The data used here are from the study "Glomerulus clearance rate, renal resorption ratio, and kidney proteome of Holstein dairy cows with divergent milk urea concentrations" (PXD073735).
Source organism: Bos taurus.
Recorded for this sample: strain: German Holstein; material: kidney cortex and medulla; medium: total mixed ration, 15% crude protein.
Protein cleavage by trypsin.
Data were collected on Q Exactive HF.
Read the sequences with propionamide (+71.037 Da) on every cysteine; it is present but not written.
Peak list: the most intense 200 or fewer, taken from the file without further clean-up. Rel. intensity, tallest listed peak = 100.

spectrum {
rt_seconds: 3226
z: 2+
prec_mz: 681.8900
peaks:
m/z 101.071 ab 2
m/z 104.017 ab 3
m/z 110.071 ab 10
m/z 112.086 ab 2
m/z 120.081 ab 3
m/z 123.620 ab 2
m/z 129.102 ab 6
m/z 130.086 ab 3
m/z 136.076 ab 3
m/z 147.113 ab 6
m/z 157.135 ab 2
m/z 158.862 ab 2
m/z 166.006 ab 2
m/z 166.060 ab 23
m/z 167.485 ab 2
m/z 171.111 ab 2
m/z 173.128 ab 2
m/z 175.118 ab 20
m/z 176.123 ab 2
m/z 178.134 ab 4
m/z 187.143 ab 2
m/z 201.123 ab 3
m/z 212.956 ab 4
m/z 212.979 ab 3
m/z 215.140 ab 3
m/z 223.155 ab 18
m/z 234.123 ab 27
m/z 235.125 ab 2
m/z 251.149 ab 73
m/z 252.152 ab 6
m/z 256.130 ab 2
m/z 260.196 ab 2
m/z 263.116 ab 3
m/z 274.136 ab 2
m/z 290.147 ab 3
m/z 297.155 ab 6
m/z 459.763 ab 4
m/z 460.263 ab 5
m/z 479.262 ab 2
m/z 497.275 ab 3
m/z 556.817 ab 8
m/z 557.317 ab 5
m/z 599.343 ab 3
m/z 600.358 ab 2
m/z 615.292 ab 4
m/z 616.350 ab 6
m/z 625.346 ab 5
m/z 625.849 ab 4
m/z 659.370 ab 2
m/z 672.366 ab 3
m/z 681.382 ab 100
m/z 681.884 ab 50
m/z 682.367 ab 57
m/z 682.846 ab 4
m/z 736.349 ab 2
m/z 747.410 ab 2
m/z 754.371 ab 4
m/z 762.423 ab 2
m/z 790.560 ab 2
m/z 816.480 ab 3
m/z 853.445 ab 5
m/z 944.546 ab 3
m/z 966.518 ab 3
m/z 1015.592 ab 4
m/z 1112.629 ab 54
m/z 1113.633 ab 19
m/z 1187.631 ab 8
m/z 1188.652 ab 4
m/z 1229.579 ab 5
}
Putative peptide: LHPAQTVQEVLK
Estimated confidence: secure, 99%
Also possible: none
Mods: none
Monoisotopic mass: 1361.7667 Da
Precursor error: -0.9 ppm
Taxon: Bos taurus
Precursor neutral mass: 1361.765 Da
Residues whose order the peaks leave open: P3-A4, T6-V7, Q8-V10
What each peak is: 101.071 Imm-Q | 110.071 Imm-H | 129.102 y1-H2O | 130.086 y1-NH3 | 147.113 y1 | 173.128 internal TV-CO | 201.123 internal TV | 223.155 a2 | 251.149 b2 | 252.152 b2 iso1 | 260.196 y2 | 297.155 internal PAQ | 556.817 y10^2 | 557.317 y10^2 iso1 | 599.343 y5-NH3 | 625.346 y11^2 | 625.849 y11^2 iso1 | 681.884 precursor^2 | 747.410 b7 | 816.480 y7 | 944.546 y8 | 1112.629 y10 | 1113.633 y10 iso1